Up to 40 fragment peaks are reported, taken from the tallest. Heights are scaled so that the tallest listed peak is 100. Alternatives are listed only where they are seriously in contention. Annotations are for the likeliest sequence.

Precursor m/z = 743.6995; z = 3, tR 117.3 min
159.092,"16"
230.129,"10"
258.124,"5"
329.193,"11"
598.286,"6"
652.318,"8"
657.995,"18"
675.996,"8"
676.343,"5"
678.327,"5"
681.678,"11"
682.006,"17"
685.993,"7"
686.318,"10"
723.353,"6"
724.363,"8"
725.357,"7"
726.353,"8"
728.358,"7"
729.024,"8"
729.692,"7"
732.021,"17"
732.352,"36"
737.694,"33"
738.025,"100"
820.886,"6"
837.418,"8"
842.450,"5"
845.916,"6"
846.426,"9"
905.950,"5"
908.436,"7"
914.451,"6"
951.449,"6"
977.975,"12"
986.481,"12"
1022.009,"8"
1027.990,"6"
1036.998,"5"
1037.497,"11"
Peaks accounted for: [(329.193, "y3+ +PGR"), (845.916, "y14++"), (914.451, "y15++ +H"), (986.481, "y17++ +GS"), (657.995, "y17+++"), (1022.009, "y18++ +A"), (258.124, "b2+ +WA"), (1027.990, "b18++"), (842.450, "y8-NH3+"), (837.418, "y14-NH3++"), (905.950, "y15-NH3++"), (977.975, "y17-NH3++"), (230.129, "a2+"), (737.694, "precursor-H2O+++"), (738.025, "precursor-NH3+++"), (598.286, "internal MRYF"), (159.092, "imm(W)")]
Best hit: WAGSHSMRYFFTSVSRPGR
Conf.: 90%
Next best: none found
Mods: none
Monoisotopic mass: 2228.0698 Da
Intensity explained: 55%
From protein: HLA class I histocompatibility antigen, A alpha chain (HLA-A, P04439)
Protein positions: 23-41
Taxon: Homo sapiens
Precursor neutral mass: 2228.077 Da
Order not fixed by the main ion series: G3-S4, S6-R16, P17-G18

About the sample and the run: Origin (species): Homo sapiens. Recorded for this sample: material: glioblastoma cell line cells. MS/MS fragmentation: HCD.